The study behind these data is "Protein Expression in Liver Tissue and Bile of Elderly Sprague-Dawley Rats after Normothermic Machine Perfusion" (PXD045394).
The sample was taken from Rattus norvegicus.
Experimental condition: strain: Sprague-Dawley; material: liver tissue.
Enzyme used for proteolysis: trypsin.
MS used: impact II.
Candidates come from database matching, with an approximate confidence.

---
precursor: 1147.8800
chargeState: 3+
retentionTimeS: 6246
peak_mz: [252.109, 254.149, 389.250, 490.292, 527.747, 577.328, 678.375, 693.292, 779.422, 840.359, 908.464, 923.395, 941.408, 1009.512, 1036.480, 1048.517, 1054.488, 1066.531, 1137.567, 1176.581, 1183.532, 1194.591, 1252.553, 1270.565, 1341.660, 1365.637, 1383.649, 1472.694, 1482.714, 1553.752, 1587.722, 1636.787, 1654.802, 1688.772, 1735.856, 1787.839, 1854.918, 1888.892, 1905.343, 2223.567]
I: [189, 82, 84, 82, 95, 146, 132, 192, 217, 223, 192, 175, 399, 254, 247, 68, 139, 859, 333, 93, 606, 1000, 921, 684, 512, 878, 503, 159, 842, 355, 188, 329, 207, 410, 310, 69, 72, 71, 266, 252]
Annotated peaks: b(2) at 252.109, y(3) at 389.250, y(4) at 490.292, b(9) 2+ at 527.747, y(5) at 577.328, y(6) at 678.375, b(6) at 693.292, y(7) at 779.422, b(7) at 840.359, y(8) at 908.464, b(8)-H2O at 923.395, b(8) at 941.408, y(9) at 1009.512, b(9)-H2O at 1036.480, y(10)-H2O at 1048.517, b(9) at 1054.488, y(10) at 1066.531, y(11) at 1137.567, y(12)-H2O at 1176.581, b(10) at 1183.532, y(12) at 1194.591, b(11)-H2O at 1252.553, b(11) at 1270.565, y(13) at 1341.660, b(12)-H2O at 1365.637, b(12) at 1383.649, y(14) at 1472.694, b(13) at 1482.714, b(14) at 1553.752, y(15) at 1587.722, b(15)-H2O at 1636.787, b(15) at 1654.802, y(16) at 1688.772, b(16)-H2O at 1735.856, y(17) at 1787.839, b(17) at 1854.918, y(18) at 1888.892
Top hit: HNPQSEFTLESLVATVTDMFGAGTETTSTTLR - 99%
Formula: C147H233N39O54S; Calculated mass: 3440.6406 Da; Error: -6.5 ppm; Matched intensity: 95%; Cleavages seen: 25 of 31; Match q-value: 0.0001; Source protein: Cytochrome P450 2C11 (Cyp2c11, P08683); Location: 276-307; Taxon: Rattus norvegicus